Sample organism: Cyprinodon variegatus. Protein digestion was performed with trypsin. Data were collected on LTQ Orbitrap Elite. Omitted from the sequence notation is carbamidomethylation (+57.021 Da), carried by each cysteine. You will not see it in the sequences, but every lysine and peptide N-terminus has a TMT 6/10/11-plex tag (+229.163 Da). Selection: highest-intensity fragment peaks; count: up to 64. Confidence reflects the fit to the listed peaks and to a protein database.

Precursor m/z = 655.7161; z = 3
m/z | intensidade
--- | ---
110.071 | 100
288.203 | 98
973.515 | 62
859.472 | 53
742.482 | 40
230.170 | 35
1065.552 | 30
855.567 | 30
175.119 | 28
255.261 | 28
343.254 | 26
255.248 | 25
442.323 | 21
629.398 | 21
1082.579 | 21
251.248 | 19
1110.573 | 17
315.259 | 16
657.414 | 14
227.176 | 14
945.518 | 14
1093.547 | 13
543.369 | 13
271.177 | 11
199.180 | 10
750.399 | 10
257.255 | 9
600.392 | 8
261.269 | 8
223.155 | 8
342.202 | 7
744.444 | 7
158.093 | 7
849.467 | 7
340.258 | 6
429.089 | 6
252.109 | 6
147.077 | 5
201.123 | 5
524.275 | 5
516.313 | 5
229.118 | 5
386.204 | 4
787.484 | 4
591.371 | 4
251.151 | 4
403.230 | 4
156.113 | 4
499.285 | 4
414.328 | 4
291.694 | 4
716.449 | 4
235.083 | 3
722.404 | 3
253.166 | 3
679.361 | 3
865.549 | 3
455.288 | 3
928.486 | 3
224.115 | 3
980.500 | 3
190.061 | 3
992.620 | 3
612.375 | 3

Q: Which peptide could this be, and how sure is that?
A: IVTGGSDNHLILLDLR
Confidence in the match: firm, 99%
Runners-up: none

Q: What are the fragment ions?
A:
- y1, 175.119
- y2, 288.203
- y3, 403.230
- y4, 516.313
- y5, 629.398
- y6, 742.482
- y7, 855.567
- y8, 992.620
- b1, 343.254
- b2, 442.323
- b3, 543.369
- b4, 600.392
- b5, 657.414
- b6, 744.444
- b7, 859.472
- b8, 973.515
- b9, 1110.573
- y1-NH3, 158.093
- y2-NH3, 271.177
- y3-NH3, 386.204
- y4-NH3, 499.285
- y5-NH3, 612.375
- b9-NH3, 1093.547
- a1, 315.259
- a2, 414.328
- a6, 716.449
- a8, 945.518
- a9, 1082.579
- int. LI-CO, 199.180
- int. VT, 201.123
- int. HL-CO, 223.155
- int. NH-CO, 224.115
- int. LI, 227.176
- int. LD, 229.118
- int. HL, 251.151
- int. NH, 252.109
- int. LIL, 340.258
- int. LLD, 342.202
- int. ILLD, 455.288
- imm(H), 110.071
- tag ion, 230.170